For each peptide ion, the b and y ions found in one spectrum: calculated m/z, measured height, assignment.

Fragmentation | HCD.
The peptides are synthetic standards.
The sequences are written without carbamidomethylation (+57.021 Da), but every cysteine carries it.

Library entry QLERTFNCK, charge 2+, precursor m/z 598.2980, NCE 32
147.113 51 y1
242.150 15 b2
307.143 100 y2
371.193 5 b3
413.205 11 y6²⁺
421.186 30 y3
445.230 6 b7²⁺
477.727 6 y7²⁺
525.245 22 b8²⁺
527.294 9 b4
534.269 16 y8²⁺
568.255 16 y4
628.341 10 b5
669.302 17 y5
775.410 26 b6
825.404 20 y6
889.453 67 b7
954.446 56 y7
1049.483 33 b8
1067.530 33 y8

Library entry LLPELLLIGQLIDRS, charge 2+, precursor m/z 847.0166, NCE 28
227.175 12 b2
262.151 10 y2
324.228 3 b3
377.178 13 y3
453.271 29 b4
490.262 10 y4
566.355 41 b5
603.346 10 y5
620.885 1 y11²⁺
679.439 41 b6
685.406 3 y12²⁺
731.405 12 y6
733.932 100 y13²⁺
788.426 94 y7
790.475 13 y14²⁺
792.523 24 b7
901.510 52 y8
905.607 7 b8
962.628 3 b9
1014.594 47 y9
1090.687 3 b10
1127.678 25 y10
1203.771 2 b11
1240.762 11 y11
1369.805 4 y12
1466.858 20 y13

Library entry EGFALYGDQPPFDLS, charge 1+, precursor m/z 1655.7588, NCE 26
334.140 1 b3
405.177 1 b4
518.261 2 b5
578.282 1 y5
675.335 100 y6
681.324 3 b6
738.346 1 b7
803.393 4 y7
853.373 2 b8
918.420 1 y8
975.442 4 y9
981.431 7 b9
1078.484 2 b10
1138.505 4 y10
1251.589 1 y11
1322.605 2 b12
1322.626 2 y12
1437.632 1 b13
1469.695 1 y13
1550.716 2 b14

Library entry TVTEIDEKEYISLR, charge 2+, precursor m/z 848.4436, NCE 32
175.119 26 y1
201.123 52 b2
302.171 17 b3
375.235 23 y3
431.214 22 b4
454.764 2 y7²⁺
488.319 13 y4
519.285 3 y8²⁺
544.298 3 b5
576.798 9 y9²⁺
633.340 25 y10²⁺
651.382 31 y5
697.862 13 y11²⁺
748.386 75 y12²⁺
780.425 45 y6
797.920 9 y13²⁺
908.520 41 y7
1037.563 37 y8
1045.505 6 b9
1152.589 100 y9
1265.674 42 y10
1321.652 3 b11
1394.716 18 y11
1495.764 41 y12

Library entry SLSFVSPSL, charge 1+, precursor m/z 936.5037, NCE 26
201.123 8 b2
219.134 9 y2
288.155 8 b3
316.187 87 y3
403.219 100 y4
435.224 21 b4
502.287 8 y5
534.292 28 b5
621.324 47 b6
649.356 6 y6
718.377 7 b7
736.388 7 y7
805.409 6 b8

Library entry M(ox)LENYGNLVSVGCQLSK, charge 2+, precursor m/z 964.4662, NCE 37
147.113 9 y1
234.145 34 y2
261.127 90 b2
347.229 31 y3
390.169 64 b3
475.287 21 y4
504.212 18 b4
635.318 25 y5
667.276 20 b5
692.340 100 y6
791.408 38 y7
878.440 98 y8
977.508 32 y9
1090.593 18 y10
1204.635 5 y11
1261.657 21 y12

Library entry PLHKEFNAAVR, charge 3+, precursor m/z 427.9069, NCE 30
175.119 18 y1
208.634 1 y4²⁺
211.144 11 b2
238.653 2 b4²⁺
274.187 12 y2
303.174 5 b5²⁺
339.190 1 y6²⁺
345.224 35 y3
348.203 7 b3
376.708 7 b6²⁺
416.262 47 y4
433.730 2 b7²⁺
467.759 19 y8²⁺
469.248 3 b8²⁺
476.298 2 b4
504.767 1 b9²⁺
530.305 23 y5
536.288 100 y9²⁺
592.830 22 y10²⁺
605.341 4 b5
677.373 17 y6
752.409 6 b6
806.416 33 y7
866.452 1 b7
934.510 25 y8

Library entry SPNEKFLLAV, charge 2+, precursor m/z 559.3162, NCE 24
118.086 29 y1
185.092 10 b2
189.123 90 y2
302.207 11 y3
408.716 6 b7²⁺
428.178 11 b4
465.258 35 b8²⁺
467.274 5 y8²⁺
500.777 75 b9²⁺
515.800 25 y9²⁺
556.273 7 b5
562.360 2 y5
690.455 10 y6
703.341 8 b6
816.425 43 b7
819.497 7 y7
929.509 100 b8
933.540 19 y8
1000.546 49 b9

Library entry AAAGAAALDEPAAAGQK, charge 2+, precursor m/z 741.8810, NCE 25
143.081 11 b2
147.113 9 y1
214.119 7 b3
271.140 45 b4
275.171 4 y2
332.193 16 y3
342.177 62 b5
403.230 13 y4
413.214 66 b6
474.267 5 y5
484.251 53 b7
571.296 8 y12²⁺
597.336 30 b8
635.325 6 y14²⁺
642.357 49 y7
670.844 18 y15²⁺
706.362 13 y16²⁺
712.362 13 b9
771.400 27 y8
841.405 12 b10
886.427 100 y9
999.511 85 y10
1070.548 76 y11
1141.585 53 y12
1212.622 9 y13
1269.643 9 y14

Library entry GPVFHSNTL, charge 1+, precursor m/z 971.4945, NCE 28
254.150 16 b3
538.277 100 b5
571.283 94 y5
625.309 46 b6
718.352 52 y6
739.352 29 b7
840.400 47 b8

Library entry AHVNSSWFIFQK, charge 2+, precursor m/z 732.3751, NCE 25
147.113 15 y1
209.103 100 b2
275.171 11 y2
308.172 49 b3
422.215 8 b4
422.240 27 y3
465.217 3 b8²⁺
509.247 6 b5
521.759 2 b9²⁺
535.324 10 y4
595.293 1 b10²⁺
596.279 2 b6
659.322 1 b11²⁺
682.392 9 y5
696.857 31 y11²⁺
782.358 5 b7
868.472 6 y6
929.426 14 b8
955.504 9 y7
1042.510 30 b9
1042.536 30 y8
1156.579 51 y9
1189.579 9 b10
1255.647 63 y10
1317.637 4 b11